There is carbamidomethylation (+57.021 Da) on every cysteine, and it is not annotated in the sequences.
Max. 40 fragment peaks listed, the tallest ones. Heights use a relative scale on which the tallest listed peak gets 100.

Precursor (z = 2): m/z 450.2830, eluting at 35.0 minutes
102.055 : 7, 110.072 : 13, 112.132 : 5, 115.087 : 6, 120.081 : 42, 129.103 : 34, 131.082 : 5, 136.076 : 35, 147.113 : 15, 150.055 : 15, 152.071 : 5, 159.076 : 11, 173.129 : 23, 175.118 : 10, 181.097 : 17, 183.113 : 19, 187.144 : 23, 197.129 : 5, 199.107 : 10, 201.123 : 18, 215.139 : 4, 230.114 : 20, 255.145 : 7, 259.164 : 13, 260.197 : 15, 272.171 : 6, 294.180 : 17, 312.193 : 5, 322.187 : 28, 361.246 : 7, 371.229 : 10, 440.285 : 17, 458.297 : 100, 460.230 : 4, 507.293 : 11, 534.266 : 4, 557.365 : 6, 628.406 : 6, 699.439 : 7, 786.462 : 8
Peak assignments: 147.113 y1; 260.197 y2; 361.246 y3; 458.297 y4; 557.365 y5; 628.406 y6; 699.439 y7; 201.123 b2; 129.103 y1-H2O; 440.285 y4-H2O; 183.113 b2-H2O; 173.129 a2; 230.114 SAA internal; 294.180 PTL-H2O internal; 312.193 PTL internal
First choice: LSAAVPTLK (almost certain)
Modified residues: none | Elemental formula: C41H74N10O12 | Calculated mass: 898.5488 Da | Mass error: +3.0 ppm | Backbone bonds with an ion: 7 of 8 | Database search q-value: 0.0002 | Neutral mass: 898.551 Da | Order taken from the database: L1-S2

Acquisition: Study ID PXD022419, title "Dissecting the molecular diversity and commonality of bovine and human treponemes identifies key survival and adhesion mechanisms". Sample conditions: organism: Treponema pedis; material: cell pellet. Proteins were digested with trypsin. The mass spectrometer was Q Exactive.